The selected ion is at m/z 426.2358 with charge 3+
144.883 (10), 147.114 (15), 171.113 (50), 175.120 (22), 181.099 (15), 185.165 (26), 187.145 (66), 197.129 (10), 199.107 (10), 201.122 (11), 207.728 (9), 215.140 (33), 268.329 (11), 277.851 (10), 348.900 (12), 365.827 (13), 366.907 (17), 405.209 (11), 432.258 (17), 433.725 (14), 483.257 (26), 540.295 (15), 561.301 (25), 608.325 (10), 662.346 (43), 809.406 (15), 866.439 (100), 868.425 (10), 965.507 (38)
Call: PTLVGFTEKER
Certainty: 99%
Other candidates: none in contention
Formula: C57H93N15O18
Calculated monoisotopic mass: 1275.6823 Da
Mass error: +2.6 ppm
Explained intensity: 75%
Bonds covered: 8 of 10
Neutral mass: 1275.686 Da
Peptide ends: one end was not made by the enzyme
Identified fragments:
- y7, 866.439
- int TL-CO, 187.145
- a2, 171.113
- y5, 662.346
- y8, 965.507
- int TL, 215.140
- y8++, 483.257
- y4, 561.301
- y1, 175.120
- y3, 432.258
- b2-H2O, 181.099
- y6, 809.406
- y7++, 433.725
- y6++, 405.209
- int TL-H2O, 197.129
- b2, 199.107

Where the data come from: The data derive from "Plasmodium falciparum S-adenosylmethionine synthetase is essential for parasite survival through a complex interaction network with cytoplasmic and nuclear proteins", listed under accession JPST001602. Sample conditions: organism: Plasmodium falciparum; strain: NF54; extract: streptavidin pull-down of biotinylated proteins; method: nanoLC-MS/MS Orbitrap Exploris 480 DDA positive mode. Digestion: trypsin. Peptides were fragmented with HCD.